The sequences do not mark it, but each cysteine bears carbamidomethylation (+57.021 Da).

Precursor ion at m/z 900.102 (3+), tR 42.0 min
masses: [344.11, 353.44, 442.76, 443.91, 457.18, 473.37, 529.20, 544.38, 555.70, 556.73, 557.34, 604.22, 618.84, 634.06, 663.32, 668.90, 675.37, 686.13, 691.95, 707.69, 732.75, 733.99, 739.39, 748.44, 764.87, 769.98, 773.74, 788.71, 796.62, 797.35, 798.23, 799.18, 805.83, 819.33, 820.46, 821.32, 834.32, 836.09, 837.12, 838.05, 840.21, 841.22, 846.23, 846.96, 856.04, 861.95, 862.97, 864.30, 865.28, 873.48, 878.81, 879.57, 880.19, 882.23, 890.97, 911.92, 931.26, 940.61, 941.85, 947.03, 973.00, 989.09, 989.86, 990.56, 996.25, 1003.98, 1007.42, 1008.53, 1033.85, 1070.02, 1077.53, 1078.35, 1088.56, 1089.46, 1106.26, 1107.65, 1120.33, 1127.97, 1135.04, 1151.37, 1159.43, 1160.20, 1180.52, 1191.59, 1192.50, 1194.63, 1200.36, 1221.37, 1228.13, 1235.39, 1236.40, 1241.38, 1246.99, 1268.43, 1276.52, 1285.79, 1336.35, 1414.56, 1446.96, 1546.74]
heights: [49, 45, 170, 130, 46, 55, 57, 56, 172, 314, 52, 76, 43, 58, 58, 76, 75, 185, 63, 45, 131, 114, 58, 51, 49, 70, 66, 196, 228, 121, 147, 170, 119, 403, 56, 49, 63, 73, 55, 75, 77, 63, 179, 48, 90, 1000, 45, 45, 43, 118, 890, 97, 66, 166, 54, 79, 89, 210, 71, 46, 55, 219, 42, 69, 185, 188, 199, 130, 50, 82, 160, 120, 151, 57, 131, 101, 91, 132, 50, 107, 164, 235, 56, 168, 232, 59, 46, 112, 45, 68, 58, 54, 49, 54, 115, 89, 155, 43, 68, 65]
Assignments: 675.37 is y6-17, 732.75 is y13(2+), 739.39 is b13(2+), 805.83 is y14(2+), 819.33 is b7, 820.46 is b7 isotope, 861.95 is y23(3+), 911.92 is y16(2+), 940.61 is y17(2+), 1003.98 is b18(2+), 1007.42 is y9, 1008.53 is y9 isotope, 1088.56 is b10 or y10-18, 1159.43 is y20(2+), 1191.59 is b21(2+), 1221.37 is y11, 1228.13 is y21(2+), 1235.39 is b11, 1236.40 is b11 isotope, 1276.52 is b23(2+)
Best match: DGAHYFQGIVM[Oxidation]KNDVGEELFDVAK (secure, 99%)
Formula: C120H180N30O39S | Monoisotopic mass: 2697.2745 Da | Intensity explained: 30% | Backbone bonds with an ion: 12 of 23 | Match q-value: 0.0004 | Source protein: Asparagine--tRNA ligase (asnS, A0A2T5ILL7) | Observed mass: 2697.284 Da | Order taken from the database: G2-A3, Y5-Q7, I9-V10, K12-N13, D14-V15, G16-E18, L19-D21, V22-A23

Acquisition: Material from Trichococcus patagoniensis was analysed. Experimental condition: strain: DSM 18806T; material: cells; treatment: growth at 30 °C; extract: French press lysate, in-gel tryptic digest; fraction: gel slice b. enzyme=trypsin. Spectra were acquired by CID fragmentation; the instrument was LTQ Orbitrap. Fragments were measured at unit resolution, so match them within 0.5 m/z.